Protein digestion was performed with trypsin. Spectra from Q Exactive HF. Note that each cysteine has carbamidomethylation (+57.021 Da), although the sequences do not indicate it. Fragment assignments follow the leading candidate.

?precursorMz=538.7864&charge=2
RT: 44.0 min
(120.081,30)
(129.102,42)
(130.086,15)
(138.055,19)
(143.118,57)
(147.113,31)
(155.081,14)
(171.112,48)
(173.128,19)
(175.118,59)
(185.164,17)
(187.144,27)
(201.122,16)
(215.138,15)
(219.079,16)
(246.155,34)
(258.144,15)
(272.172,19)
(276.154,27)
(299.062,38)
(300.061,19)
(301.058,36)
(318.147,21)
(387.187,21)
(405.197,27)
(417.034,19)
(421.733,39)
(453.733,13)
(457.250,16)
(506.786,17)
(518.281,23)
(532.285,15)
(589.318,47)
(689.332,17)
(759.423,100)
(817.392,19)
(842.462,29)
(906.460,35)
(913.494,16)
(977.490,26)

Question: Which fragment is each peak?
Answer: 147.113 -> y1 +K; 276.154 -> y2 +E; 405.197 -> y3 +E; 518.281 -> y4 +I; 589.318 -> y5 +A; 759.423 -> y7 +GL; 906.460 -> y8 +M[Oxidation]; 453.733 -> y8^2+; 977.490 -> y9 +A; 171.112 -> b2 +VA; 318.147 -> b3 +M[Oxidation]; 129.102 -> y1-H2O; 130.086 -> y1-NH3; 258.144 -> y2-H2O; 387.187 -> y3-H2O; 842.462 -> y8-CH4SO; 421.733 -> y8-CH4SO^2+; 913.494 -> y9-CH4SO; 143.118 -> a2; 506.786 -> precursor-CH4SO^2+; 219.079 -> int AM[Oxidation]

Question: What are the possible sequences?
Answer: {"VAM[Oxidation]GLAIEEK": "99%"}

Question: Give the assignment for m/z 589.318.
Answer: That peak, m/z 589.318, is y5: the last 5 residues (AIEEK), charge 1+.

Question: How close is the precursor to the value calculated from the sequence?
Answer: We calculate m/z 538.7864, so the error is -0.1 ppm.

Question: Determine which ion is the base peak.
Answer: For m/z 759.423, the assignment is y7: the last 7 residues (GLAIEEK), charge 1+.